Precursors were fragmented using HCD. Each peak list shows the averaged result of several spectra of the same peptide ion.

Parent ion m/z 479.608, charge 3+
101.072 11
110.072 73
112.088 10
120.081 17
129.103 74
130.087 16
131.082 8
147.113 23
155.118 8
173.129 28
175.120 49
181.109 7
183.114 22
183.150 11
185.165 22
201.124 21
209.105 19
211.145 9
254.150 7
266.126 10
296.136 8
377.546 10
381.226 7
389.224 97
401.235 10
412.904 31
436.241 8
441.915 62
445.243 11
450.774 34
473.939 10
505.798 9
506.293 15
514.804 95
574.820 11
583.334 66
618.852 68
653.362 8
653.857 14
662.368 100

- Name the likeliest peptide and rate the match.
  LSAHQVQQTLRR (confident, 99%)

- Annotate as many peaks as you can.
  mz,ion
101.07,imm Q
110.07,imm H
112.09,imm R-NH3
173.13,a2
175.12,y1
181.11,internal AH-CO
183.11,b2-H2O
201.12,b2
209.11,internal AH
254.15,b3-H2O
266.13,internal HQ
296.14,internal SAH
389.22,y9+++
401.24,y6++
412.90,y10+++
441.92,y11+++
450.77,y7++
473.94,parent-NH3+++
505.80,y8-H2O++
506.29,y8-NH3++
514.80,y8++
574.82,y9-NH3++
583.33,y9++
618.85,y10++
653.36,y11-H2O++
653.86,y11-NH3++
662.37,y11++